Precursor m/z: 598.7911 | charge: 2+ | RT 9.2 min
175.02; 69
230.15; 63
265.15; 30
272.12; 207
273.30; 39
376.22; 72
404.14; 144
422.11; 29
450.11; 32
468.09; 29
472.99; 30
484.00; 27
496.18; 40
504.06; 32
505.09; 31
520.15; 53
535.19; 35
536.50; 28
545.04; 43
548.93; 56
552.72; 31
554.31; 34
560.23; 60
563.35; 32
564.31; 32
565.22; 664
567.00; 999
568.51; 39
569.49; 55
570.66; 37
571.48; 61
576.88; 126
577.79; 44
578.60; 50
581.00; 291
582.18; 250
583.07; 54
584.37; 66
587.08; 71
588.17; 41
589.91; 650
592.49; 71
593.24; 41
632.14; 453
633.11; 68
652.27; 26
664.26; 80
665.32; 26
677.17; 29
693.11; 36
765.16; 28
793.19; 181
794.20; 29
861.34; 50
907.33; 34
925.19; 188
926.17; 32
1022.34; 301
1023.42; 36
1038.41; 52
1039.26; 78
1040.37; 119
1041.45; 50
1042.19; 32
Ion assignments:
- 175.02: y1
- 272.12: y2-H2O
- 404.14: y3
- 422.11: a2
- 450.11: b2
- 565.22: b3
- 589.91: prec-H2O²⁺
- 632.14: y5
- 633.11: y5 iso1
- 664.26: b4
- 665.32: b4 iso1
- 793.19: b5
- 794.20: b5 iso1
- 907.33: b6
- 1022.34: b7
- 1023.42: b7 iso1
Peptide: (+229.16)-GYDVENDR
Certainty: very likely
Modifications: a TMT 6/10/11-plex tag on the N-terminus
Monoisotopic mass: 1195.5672 Da
Error: +0.4 ppm
Intensity explained: 44%
Cleavages seen: 6 of 7
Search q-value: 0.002
Taxon: Homo sapiens
Order not fixed by the main ion series: G1-Y2

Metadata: The origin of the sample is Homo sapiens. Sample details: material: cells (streptavidin-enriched proximity-labeled proteins); genotype: doxycycline-inducible AT1R-APEX overexpression; extract: biotin-streptavidin enrichment; method: TMT multiplexed labeling, Orbitrap. Digestion enzyme: trypsin. MS/MS fragmentation: CID. Expect fragment mass errors of up to 0.5 m/z.